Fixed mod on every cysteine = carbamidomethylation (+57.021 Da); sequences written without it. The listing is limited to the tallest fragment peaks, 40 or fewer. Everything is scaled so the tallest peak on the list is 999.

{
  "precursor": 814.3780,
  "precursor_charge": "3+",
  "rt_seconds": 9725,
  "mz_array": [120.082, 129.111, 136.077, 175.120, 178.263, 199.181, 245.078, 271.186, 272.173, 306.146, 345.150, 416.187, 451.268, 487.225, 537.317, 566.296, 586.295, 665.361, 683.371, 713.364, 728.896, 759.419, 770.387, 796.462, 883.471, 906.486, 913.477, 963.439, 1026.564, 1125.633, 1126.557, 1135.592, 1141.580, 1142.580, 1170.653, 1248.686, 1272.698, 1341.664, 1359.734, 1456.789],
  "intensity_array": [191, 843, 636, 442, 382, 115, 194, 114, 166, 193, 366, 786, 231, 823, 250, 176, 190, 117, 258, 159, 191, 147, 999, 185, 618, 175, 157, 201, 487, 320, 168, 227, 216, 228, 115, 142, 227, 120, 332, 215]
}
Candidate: AAYACDITYATNNELGFDYLR (0.90)
Modifications: only the fixed ones | Calculated mass: 2440.1005 Da | Explained intensity: 32% | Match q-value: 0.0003 | Protein: Protein translocase subunit SecA (secA, Q2K3R7) | Position in protein: 170-190 | Organism: Rhizobium etli | Precursor neutral mass: 2440.112 Da | Order not fixed by the main ion series: A1-Y3, A4-N12, N13-E14, Y19-L20
Explained peaks: y6 (770.387); immonium Y (136.077); y7 (883.471); y1 (175.120); y3 (451.268); b3 (306.146); immonium F (120.082); y4 (566.296); y9 (1126.557); y5 (713.364)

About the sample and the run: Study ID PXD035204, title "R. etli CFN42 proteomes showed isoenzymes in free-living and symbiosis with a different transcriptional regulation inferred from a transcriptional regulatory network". The biological source of the sample is Rhizobium etli CFN 42. Sample details: strain: CFN42; material: bacteroids from root nodules; setting: symbiosis with Phaseolus vulgaris; time: 18 days post-inoculation. Proteins were digested with trypsin. Instrument: LTQ, HCD.